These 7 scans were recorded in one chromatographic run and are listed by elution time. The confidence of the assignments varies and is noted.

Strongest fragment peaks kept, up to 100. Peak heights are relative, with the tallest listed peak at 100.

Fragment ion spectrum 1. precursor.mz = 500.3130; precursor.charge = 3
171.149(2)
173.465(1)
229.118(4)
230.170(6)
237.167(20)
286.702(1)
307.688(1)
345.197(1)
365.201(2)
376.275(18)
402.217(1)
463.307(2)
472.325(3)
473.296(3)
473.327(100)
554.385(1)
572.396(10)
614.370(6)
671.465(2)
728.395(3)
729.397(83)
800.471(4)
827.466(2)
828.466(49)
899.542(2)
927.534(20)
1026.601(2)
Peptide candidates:
1) [TMT6plex]-N[Deamidated]GVLDVVVPK[TMT6plex] (confidence 0.99)
Modifications: a TMT 6/10/11-plex tag on the N-terminus, deamidation on N1 and a TMT 6/10/11-plex tag on K10 | Mass error: -0.0 ppm | Neutral mass: 1497.917 Da
Peaks accounted for:
- int(LD), 229.12
- intact tag, 230.17
- y2++, 237.17
- y3++, 286.70
- b1, 345.20
- y1, 376.28
- b2, 402.22
- a3, 473.30
- y2, 473.33
- y3-H2O, 554.39
- y3, 572.40
- b4, 614.37
- y4, 671.47
- b5, 729.40
- a6, 800.47
- b6, 828.47
- a7, 899.54
- b7, 927.53
- b8, 1026.60

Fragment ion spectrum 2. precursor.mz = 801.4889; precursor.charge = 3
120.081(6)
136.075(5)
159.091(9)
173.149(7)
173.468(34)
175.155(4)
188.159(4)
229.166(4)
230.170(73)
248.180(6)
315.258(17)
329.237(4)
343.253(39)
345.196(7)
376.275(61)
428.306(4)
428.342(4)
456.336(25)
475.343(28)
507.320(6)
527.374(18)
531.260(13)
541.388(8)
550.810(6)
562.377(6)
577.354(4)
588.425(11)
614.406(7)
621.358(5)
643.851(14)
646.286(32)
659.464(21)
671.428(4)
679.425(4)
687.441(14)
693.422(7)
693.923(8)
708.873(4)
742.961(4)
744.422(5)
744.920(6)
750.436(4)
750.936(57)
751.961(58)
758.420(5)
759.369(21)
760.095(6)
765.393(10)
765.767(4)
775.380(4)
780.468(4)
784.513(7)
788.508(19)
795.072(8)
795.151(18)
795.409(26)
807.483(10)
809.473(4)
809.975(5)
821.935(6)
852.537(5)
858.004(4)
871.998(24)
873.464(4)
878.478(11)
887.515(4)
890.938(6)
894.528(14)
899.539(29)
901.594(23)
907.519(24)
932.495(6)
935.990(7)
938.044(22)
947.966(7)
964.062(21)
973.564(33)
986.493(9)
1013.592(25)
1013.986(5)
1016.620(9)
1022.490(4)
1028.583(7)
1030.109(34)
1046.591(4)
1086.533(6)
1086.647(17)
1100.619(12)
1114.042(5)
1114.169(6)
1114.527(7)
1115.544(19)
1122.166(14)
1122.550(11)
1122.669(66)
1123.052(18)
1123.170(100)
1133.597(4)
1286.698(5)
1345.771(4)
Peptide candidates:
1) [TMT6plex]-LIASGLDEK[TMT6plex]DIEAIVK[TMT6plex] as its M+1 isotope (confidence 0.99)
Modifications: a TMT 6/10/11-plex tag on the N-terminus, a TMT 6/10/11-plex tag on K9 and a TMT 6/10/11-plex tag on K16 | Neutral mass: 2401.445 Da (M+1 peak)
Peaks accounted for:
- intact tag, 230.17
- a1, 315.26
- b1, 343.25
- y1, 376.28
- a2, 428.34
- b2, 456.34
- y2, 475.34
- b3, 527.37
- y3, 588.43
- b4, 614.41
- y4, 659.46
- b5, 671.43
- y8++, 687.44
- b9++, 693.42
- b9++ isotope, 693.92
- y9-H2O++, 742.96
- b10++, 750.94
- y9++, 751.96
- b6, 784.51
- y5, 788.51
- parent-H2O+++, 795.15
- b11++, 807.48
- y10++, 809.47
- y10++ isotope, 809.98
- b12++, 872.00
- y12++, 894.53
- b7, 899.54
- y6, 901.59
- b13++, 907.52
- y13++, 938.04
- b14++, 964.06
- y14++, 973.56
- b15++, 1013.59
- y7, 1016.62
- b8, 1028.58
- y15++, 1030.11

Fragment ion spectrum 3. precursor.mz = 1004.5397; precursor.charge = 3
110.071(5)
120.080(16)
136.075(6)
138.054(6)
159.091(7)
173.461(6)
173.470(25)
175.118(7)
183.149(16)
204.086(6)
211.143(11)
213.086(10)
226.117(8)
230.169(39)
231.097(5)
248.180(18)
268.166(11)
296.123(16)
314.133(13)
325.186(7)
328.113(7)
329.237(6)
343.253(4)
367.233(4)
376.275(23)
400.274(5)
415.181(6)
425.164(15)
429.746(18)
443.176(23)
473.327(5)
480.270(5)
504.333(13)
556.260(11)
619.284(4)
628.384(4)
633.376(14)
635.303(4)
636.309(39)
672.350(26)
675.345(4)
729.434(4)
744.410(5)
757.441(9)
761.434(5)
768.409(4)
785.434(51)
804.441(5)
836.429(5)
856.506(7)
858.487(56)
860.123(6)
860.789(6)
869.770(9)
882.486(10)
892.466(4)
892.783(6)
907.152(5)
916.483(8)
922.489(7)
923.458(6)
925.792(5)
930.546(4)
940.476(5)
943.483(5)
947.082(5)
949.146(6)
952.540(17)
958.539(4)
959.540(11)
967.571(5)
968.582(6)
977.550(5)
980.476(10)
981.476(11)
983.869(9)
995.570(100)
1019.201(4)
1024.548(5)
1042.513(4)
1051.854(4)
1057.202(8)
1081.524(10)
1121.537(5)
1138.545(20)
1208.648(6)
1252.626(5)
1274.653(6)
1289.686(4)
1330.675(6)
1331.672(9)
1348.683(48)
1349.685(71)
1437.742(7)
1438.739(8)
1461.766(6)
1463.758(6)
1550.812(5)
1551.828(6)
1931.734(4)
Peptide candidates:
1) [TMT6plex]-AQQDLPLPNTEIIPLGTGSSIPSNYR as its M+1 isotope (confidence 0.75)
2) [TMT6plex]-AQQDLPLPN[Deamidated]TEIIPLGTGSSIPSNYR (confidence 0.25)
The extra dalton could be deamidation or an isotope peak.
Neutral mass: 3010.597 Da (M+1 peak)
Peaks accounted for (first sequence):
- Imm-Y, 136.08
- y1, 175.12
- intact tag, 230.17
- int(PLG), 268.17
- int(LPN), 325.19
- y5-NH3, 619.28
- y5, 636.31
- b4, 672.35
- a5, 757.44
- b5-NH3, 768.41
- b5, 785.43
- y7, 836.43
- b6, 882.49
- y8, 923.46
- a7, 967.57
- a7 isotope, 968.58
- y9, 980.48
- y9 isotope, 981.48
- b7, 995.57
- y10, 1081.52
- y11, 1138.55
- y13-H2O, 1330.68
- y13-H2O isotope, 1331.67
- y13, 1348.68
- y13 isotope, 1349.69
- y14, 1461.77

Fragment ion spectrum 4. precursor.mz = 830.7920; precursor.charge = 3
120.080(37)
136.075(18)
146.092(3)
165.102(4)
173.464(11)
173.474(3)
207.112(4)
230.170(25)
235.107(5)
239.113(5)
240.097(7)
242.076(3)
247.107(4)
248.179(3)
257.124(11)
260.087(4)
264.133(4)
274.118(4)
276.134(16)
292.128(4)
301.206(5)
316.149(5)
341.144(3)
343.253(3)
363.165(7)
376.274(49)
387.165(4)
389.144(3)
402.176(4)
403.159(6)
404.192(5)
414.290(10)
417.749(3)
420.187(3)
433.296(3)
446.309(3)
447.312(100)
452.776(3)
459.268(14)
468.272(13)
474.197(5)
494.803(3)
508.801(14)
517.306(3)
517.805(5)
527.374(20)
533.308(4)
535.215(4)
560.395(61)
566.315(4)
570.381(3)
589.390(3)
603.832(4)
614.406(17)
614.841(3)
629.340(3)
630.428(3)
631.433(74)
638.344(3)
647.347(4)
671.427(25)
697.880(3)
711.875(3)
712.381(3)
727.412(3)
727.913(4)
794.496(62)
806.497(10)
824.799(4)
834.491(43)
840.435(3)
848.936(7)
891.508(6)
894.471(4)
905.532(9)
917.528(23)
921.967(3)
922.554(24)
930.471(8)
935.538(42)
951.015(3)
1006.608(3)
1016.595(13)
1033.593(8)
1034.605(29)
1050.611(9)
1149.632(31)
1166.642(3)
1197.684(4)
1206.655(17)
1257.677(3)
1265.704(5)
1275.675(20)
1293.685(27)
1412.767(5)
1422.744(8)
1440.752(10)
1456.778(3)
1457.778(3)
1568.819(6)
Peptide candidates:
1) [TMT6plex]-ALLSGYTVDGSFQQYAIAK[TMT6plex] (confidence 0.99)
Modifications: a TMT 6/10/11-plex tag on the N-terminus and a TMT 6/10/11-plex tag on K19 | Mass error: -1.2 ppm | Neutral mass: 2489.354 Da
Peaks accounted for:
- Imm-F, 120.08
- Imm-Y, 136.08
- int(SF-CO), 207.11
- intact tag, 230.17
- int(SF), 235.11
- int(DGS-H2O), 242.08
- int(QQ), 257.12
- int(DGS), 260.09
- int(QY-CO), 264.13
- int(FQ), 276.13
- int(QY), 292.13
- b1, 301.21
- int(TVD), 316.15
- int(SFQ), 363.17
- y1, 376.27
- int(FQQ), 404.19
- b2, 414.29
- int(QQY), 420.19
- y2, 447.31
- b3, 527.37
- y3, 560.40
- b4, 614.41
- y4, 631.43
- b5, 671.43
- y5, 794.50
- a6, 806.50
- b6, 834.49
- y6-NH3, 905.53
- b7-H2O, 917.53
- y6, 922.55
- y15-NH3++, 930.47
- b7, 935.54
- a8, 1006.61
- b8-H2O, 1016.60
- y7-NH3, 1033.59
- b8, 1034.61
- y7, 1050.61
- b9, 1149.63
- y8, 1197.68
- b10, 1206.66
- b11-H2O, 1275.68
- b11, 1293.69
- a12, 1412.77
- b12-H2O, 1422.74
- b12, 1440.75
- b13, 1568.82

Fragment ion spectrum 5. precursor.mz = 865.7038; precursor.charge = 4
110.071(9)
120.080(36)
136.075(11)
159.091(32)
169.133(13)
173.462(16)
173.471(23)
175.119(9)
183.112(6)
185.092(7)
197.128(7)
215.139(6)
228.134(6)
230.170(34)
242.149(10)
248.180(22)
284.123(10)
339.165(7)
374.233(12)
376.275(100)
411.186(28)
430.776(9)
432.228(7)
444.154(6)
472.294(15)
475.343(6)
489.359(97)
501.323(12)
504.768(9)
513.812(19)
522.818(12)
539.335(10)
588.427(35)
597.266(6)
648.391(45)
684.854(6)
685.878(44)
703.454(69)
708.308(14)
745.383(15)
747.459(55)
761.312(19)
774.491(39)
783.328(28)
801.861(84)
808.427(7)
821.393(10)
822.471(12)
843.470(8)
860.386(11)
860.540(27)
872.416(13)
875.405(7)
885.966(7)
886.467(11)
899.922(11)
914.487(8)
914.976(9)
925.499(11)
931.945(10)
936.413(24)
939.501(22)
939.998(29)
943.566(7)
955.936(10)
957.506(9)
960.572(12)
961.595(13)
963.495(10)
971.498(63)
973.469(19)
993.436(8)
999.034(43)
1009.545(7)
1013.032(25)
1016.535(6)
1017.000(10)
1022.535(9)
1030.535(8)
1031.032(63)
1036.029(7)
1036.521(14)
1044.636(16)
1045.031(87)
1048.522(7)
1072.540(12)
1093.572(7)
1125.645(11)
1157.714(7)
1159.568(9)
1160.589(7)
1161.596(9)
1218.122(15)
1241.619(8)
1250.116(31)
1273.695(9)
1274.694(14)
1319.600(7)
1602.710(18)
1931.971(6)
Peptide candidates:
1) [TMT6plex]-SDEM[Oxidation]IN[Deamidated]GIINRPALGNFPPTDWADVLK[TMT6plex] as its M+1 isotope (confidence 0.90)
Modifications: a TMT 6/10/11-plex tag on the N-terminus, oxidation on M4, deamidation on N6 and a TMT 6/10/11-plex tag on K27 | Neutral mass: 3458.786 Da (M+1 peak)
Peaks accounted for:
- Imm-F, 120.08
- Imm-W, 159.09
- int(IN), 228.13
- intact tag, 230.17
- int(ALG), 242.15
- y1, 376.28
- int(PPTD), 411.19
- b2, 432.23
- y2, 489.36
- y3, 588.43
- int(PPTDW), 597.27
- y10++, 685.88
- y4, 703.45
- b4, 708.31
- b11++, 745.38
- y5, 774.49
- b5, 821.39
- b6-CH4SO, 872.42
- b14++, 885.97
- b14++ isotope, 886.47
- b6, 936.41
- y6, 960.57
- b16++, 971.50
- b7, 993.44
- b17-H2O++, 1036.03
- b17-NH3++, 1036.52
- b17++, 1045.03
- b21-NH3++, 1241.62
- b21++, 1250.12
- y9, 1273.70
- y9 isotope, 1274.69

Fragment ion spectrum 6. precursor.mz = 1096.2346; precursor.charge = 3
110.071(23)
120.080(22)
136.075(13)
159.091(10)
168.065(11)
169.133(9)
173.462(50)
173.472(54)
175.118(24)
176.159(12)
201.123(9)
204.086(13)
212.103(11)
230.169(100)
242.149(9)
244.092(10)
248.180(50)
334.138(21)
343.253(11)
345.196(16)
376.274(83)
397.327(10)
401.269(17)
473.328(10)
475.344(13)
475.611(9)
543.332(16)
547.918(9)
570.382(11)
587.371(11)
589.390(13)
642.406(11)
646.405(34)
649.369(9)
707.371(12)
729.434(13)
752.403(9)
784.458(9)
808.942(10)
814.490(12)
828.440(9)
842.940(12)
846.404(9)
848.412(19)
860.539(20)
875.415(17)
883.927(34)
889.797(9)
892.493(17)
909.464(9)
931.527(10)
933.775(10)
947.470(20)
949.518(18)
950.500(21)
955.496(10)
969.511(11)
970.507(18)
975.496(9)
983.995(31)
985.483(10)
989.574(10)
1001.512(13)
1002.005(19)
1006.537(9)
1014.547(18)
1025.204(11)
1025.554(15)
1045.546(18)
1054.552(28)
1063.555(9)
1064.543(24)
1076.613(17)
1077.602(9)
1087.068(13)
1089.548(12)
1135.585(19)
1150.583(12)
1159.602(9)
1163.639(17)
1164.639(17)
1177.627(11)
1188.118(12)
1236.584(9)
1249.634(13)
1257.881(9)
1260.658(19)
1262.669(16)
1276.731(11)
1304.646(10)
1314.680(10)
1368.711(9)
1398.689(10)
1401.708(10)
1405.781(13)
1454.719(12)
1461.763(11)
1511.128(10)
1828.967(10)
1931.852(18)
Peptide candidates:
1) [TMT6plex]-VVDVSYGGENGFNQAIELSSETLGNVK[TMT6plex] as its M+2 isotope (confidence 0.85)
2) [TMT6plex]-VVDVSYGGEN[Deamidated]GFNQAIELSSETLGNVK[TMT6plex] as its M+1 isotope (confidence 0.05)
3) [TMT6plex]-VVDVSYGGENGFN[Deamidated]QAIELSSETLGNVK[TMT6plex] as its M+1 isotope (confidence 0.05)
The extra dalton could be deamidation or an isotope peak.
Modifications: a TMT 6/10/11-plex tag on the N-terminus and a TMT 6/10/11-plex tag on K27 | Neutral mass: 3285.682 Da (M+2 peak)
Peaks accounted for (first sequence):
- Imm-F, 120.08
- Imm-Y, 136.08
- intact tag, 230.17
- int(GGE), 244.09
- y1, 376.27
- y2, 475.34
- b3, 543.33
- y3, 589.39
- b4, 642.41
- y4, 646.41
- b5, 729.43
- y6, 860.54
- b6, 892.49
- b7, 949.52
- y7, 989.57
- b8, 1006.54
- y8, 1076.61
- b9, 1135.59
- y20-H2O++, 1159.60
- y9, 1163.64
- y9 isotope, 1164.64
- y21-H2O++, 1188.12
- b10, 1249.63
- y10, 1276.73
- y11, 1405.78

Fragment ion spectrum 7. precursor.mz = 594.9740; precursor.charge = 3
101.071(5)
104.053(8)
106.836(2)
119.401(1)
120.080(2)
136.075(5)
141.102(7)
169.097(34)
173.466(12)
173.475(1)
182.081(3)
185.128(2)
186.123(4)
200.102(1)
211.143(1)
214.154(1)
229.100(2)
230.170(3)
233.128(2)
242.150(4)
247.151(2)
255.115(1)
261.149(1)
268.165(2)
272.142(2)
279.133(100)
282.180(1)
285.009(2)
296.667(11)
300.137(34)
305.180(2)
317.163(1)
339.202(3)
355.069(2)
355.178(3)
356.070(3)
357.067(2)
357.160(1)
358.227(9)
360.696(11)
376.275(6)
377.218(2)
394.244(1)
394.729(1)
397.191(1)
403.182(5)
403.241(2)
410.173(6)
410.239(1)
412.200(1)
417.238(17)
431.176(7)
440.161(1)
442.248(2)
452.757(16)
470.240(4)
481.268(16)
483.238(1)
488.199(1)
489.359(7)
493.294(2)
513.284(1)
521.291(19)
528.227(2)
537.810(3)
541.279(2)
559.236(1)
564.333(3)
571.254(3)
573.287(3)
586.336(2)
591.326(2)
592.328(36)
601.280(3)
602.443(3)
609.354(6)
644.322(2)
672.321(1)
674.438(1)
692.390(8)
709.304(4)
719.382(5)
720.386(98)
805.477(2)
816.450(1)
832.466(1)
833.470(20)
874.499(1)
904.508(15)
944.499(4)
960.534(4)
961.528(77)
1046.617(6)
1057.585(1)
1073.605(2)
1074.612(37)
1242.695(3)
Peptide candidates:
1) [TMT6plex]-QYAQIAGLPAMMPY (confidence 0.99)
Modifications: a TMT 6/10/11-plex tag on the N-terminus | Mass error: -2.6 ppm | Neutral mass: 1781.900 Da
Peaks accounted for:
- Imm-Q, 101.07
- Imm-M, 104.05
- Imm-Y, 136.08
- int(PA-CO), 141.10
- int(PA), 169.10
- y1, 182.08
- int(IA), 185.13
- int(AQ), 200.10
- int(LP), 211.14
- int(QI-CO), 214.15
- int(MP), 229.10
- intact tag, 230.17
- int(QI), 242.15
- int(GLP), 268.17
- y2, 279.13
- int(LPA), 282.18
- int(PAM), 300.14
- int(AGLP), 339.20
- b1, 358.23
- y3, 410.17
- int(PAMM), 431.18
- a2, 493.29
- b2, 521.29
- int(PAMMP), 528.23
- a3, 564.33
- b3, 592.33
- a4, 692.39
- y6, 709.30
- b4, 720.39
- a5, 805.48
- b5-NH3, 816.45
- b5, 833.47
- b6, 904.51
- b7-NH3, 944.50
- b7, 961.53
- a8, 1046.62
- b8-NH3, 1057.59
- b8, 1074.61
- b10, 1242.70

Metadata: Sample: Thermochaetoides thermophila. Experimental condition: strain: CGMCC 3.17990; material: mycelium; medium: CCM medium; time: 3 days growth; temperature: 30, 50 and 55 °C mixed in one TMT set; fraction: 2. Protease for the digest: trypsin. Acquisition: HCD on Q Exactive Plus.